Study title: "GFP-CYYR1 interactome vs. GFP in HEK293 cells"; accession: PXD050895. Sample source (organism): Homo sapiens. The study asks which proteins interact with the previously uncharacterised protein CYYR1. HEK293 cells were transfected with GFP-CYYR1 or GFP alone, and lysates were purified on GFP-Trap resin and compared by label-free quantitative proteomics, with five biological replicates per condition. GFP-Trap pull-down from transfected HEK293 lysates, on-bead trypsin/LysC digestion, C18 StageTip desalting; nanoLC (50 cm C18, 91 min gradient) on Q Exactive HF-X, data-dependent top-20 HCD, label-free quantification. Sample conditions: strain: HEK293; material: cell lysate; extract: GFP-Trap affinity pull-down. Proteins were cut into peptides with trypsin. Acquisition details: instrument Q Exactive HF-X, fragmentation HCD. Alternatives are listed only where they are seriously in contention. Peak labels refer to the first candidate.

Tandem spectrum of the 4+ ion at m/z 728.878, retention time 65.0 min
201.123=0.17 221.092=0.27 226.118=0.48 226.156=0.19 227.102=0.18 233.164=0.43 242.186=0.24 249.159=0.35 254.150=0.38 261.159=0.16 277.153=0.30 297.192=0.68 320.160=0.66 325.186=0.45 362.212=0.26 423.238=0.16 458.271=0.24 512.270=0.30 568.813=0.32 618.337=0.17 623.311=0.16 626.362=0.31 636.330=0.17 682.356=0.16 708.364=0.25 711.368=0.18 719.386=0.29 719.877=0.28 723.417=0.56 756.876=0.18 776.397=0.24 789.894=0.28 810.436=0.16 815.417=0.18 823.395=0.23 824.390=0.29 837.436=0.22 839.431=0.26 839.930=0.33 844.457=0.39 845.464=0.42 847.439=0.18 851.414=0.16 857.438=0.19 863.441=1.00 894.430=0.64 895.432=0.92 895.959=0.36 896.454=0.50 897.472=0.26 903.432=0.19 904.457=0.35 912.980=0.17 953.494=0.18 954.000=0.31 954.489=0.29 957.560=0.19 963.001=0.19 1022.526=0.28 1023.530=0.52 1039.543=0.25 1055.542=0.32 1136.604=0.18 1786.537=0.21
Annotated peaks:
458.271 → y4+
626.362 → y6+
723.417 → y7+
362.212 → y7++
810.436 → y8+
897.472 → y9+
1055.542 → y11+
789.894 → y16++
839.431 → y17++
895.959 → y18++
1039.543 → y21++
863.441 → y25+++
896.454 → y26+++
226.118 → b3+
325.186 → b4+
851.414 → b26+++
297.192 → a4+
254.150 → internal-PGV
839.930 → y17++ isotope
Matches:
  APGVPEFHSSILVTDLGHGTSSPPAPVSR, probability 90%
Share of listed intensity explained: 37% | Bond coverage: 13 of 28 | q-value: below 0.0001 | Source protein: MLX-interacting protein (MLXIP, Q9HAP2) | Location: 619-647 | Species: Homo sapiens | Precursor neutral mass: 2911.483 Da